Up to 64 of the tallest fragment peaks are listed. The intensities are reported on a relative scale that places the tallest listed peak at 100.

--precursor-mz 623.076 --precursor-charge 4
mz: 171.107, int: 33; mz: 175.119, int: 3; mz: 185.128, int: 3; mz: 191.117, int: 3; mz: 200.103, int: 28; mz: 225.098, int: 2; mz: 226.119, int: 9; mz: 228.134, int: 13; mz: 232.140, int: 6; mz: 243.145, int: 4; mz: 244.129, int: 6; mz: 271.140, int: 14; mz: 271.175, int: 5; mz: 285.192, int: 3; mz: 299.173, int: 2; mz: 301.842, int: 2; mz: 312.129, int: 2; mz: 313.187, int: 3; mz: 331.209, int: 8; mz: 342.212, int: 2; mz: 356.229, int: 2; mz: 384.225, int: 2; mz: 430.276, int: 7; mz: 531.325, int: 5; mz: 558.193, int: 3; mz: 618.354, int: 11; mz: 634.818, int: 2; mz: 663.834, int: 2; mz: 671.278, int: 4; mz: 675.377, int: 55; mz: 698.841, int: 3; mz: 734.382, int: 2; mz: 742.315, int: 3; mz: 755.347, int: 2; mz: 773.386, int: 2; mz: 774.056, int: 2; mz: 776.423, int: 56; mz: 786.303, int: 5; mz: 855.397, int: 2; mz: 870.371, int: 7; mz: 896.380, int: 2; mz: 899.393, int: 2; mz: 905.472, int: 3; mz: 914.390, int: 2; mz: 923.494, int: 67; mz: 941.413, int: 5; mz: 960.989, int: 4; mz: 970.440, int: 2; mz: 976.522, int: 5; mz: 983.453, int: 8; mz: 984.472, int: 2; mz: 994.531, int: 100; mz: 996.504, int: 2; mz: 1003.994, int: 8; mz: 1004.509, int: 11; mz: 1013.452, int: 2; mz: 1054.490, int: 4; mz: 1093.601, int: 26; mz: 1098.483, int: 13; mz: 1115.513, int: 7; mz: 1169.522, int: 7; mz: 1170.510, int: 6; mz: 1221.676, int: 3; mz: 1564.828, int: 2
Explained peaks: 175.119 = y1, 185.128 = internal AI, 200.103 = internal AGA, 225.098 = internal SH, 228.134 = b3, 232.140 = y2, 244.129 = internal DK, 271.140 = internal AGAA, 271.175 = a4, 299.173 = b4, 312.129 = internal SSH, 313.187 = internal GAAI, 331.209 = y3, 430.276 = y4, 531.325 = y5, 618.354 = y6, 675.377 = y7, 698.841 = b14++, 776.423 = y8, 923.494 = y9, 976.522 = y10-H2O, 994.531 = y10, 1003.994 = y19++, 1093.601 = y11, 1564.828 = y15
Likeliest peptide: VAGAAISSHMDIDKVAFTGSTVVGR
Chance of being right: 0.99
Molecular formula: C107H177N31O35S
Backbone bonds with an ion: 15 of 24
Protein: Aldehyde dehydrogenase (SMACR_08869, A0A8S8ZEQ2)
Residues: 225-249
Organism: Sordaria macrospora

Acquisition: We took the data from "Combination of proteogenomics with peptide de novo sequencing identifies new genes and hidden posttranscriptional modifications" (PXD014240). The material is from Sordaria macrospora. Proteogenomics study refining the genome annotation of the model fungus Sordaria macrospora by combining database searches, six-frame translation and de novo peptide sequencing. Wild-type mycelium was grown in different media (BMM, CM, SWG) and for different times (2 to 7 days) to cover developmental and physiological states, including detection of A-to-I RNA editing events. Proteins were cut into peptides with trypsin.